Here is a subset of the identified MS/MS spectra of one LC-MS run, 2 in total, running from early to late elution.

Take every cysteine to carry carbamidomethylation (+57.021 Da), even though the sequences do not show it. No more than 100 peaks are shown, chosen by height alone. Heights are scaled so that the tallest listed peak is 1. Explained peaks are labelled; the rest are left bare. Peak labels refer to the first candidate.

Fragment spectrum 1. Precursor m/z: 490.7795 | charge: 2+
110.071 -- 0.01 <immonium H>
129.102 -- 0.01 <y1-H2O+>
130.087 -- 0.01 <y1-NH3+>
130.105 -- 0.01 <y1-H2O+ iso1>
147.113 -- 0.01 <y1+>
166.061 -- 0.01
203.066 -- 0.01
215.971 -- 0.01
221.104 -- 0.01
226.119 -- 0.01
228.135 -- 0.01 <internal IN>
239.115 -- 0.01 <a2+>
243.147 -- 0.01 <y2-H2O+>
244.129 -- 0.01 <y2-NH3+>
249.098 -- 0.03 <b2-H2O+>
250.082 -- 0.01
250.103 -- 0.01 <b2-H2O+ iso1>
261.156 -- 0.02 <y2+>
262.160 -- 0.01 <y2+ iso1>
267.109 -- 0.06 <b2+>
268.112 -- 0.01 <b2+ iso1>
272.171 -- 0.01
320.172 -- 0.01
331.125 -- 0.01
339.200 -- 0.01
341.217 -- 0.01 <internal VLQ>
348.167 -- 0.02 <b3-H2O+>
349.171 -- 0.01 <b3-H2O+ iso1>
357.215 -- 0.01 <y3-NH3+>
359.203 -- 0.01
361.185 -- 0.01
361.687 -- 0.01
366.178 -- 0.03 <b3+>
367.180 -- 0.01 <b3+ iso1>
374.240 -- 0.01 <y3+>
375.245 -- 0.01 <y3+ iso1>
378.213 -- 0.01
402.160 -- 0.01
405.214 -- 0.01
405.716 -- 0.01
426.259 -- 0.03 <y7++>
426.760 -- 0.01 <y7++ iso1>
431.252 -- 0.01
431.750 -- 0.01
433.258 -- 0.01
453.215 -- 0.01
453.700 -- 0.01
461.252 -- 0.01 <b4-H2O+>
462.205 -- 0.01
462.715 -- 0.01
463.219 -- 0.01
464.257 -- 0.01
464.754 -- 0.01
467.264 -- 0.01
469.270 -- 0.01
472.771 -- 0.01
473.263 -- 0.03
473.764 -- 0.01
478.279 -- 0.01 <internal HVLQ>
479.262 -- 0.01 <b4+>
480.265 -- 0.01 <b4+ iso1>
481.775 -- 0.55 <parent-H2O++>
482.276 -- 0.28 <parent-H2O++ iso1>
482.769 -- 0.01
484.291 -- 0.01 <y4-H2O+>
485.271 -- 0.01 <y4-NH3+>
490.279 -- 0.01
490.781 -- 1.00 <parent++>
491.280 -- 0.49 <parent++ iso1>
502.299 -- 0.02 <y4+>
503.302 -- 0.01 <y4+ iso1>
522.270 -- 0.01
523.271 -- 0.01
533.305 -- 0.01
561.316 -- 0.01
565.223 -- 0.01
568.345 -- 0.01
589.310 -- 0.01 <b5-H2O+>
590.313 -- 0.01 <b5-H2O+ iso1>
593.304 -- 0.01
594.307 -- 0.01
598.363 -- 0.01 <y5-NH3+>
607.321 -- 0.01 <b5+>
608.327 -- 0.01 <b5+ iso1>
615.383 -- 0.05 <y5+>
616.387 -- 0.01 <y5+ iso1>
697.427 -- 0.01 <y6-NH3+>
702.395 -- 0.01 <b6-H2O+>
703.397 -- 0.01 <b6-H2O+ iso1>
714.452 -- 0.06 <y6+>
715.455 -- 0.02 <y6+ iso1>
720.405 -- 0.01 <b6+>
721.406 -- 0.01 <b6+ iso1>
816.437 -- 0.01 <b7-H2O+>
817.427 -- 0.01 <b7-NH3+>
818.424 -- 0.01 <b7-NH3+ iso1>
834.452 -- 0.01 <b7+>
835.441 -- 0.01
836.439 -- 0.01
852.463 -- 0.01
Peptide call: EHVLQINK - 99%
Chemical formula: C43H73N13O13

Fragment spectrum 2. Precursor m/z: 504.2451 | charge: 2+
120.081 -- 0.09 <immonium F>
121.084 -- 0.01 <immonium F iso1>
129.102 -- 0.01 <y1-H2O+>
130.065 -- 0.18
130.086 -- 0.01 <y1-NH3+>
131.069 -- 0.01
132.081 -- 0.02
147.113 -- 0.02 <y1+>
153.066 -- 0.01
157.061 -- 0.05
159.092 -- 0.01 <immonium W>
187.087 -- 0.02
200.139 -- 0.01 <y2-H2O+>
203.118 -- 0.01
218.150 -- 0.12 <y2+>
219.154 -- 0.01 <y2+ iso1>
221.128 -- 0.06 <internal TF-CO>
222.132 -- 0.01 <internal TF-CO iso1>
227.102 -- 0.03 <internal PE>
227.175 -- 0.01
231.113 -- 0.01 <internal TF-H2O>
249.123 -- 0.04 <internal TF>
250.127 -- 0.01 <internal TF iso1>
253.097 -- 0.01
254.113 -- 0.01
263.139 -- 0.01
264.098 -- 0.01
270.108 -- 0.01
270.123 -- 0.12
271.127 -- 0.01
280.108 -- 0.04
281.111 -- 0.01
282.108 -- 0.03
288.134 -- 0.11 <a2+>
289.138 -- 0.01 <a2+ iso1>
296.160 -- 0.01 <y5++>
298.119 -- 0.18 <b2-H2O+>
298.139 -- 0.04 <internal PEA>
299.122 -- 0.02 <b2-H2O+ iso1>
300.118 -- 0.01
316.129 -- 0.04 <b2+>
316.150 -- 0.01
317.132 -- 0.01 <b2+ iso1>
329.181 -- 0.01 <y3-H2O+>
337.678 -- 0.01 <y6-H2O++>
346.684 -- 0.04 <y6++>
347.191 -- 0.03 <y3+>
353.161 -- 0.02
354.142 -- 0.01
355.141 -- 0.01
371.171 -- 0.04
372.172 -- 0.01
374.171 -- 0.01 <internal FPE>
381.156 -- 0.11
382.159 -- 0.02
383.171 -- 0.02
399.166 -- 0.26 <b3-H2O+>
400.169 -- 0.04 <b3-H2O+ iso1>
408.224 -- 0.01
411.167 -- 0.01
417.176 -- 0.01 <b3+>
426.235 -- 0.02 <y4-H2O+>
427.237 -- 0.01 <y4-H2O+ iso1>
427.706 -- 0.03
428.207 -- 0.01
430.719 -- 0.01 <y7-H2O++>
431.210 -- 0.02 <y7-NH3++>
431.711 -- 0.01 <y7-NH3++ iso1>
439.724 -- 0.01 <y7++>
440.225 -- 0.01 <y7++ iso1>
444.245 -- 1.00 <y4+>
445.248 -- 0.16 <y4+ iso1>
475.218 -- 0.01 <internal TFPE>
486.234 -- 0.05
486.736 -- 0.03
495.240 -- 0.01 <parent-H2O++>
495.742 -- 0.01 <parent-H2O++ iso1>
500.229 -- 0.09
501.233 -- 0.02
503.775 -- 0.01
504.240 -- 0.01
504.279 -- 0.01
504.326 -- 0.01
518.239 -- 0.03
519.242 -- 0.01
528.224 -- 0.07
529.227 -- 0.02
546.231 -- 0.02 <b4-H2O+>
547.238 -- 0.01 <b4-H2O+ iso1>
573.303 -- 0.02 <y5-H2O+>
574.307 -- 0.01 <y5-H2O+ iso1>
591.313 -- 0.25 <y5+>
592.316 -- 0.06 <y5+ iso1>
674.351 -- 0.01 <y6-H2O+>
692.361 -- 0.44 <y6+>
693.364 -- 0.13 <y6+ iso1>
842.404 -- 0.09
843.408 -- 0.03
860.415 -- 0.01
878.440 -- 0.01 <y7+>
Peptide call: EWTFPEAK - 99%
Chemical formula: C48H66N10O14

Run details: Sample details: run type: standard. The fragments were produced by HCD. No biological sample was used; the peptides were synthesised.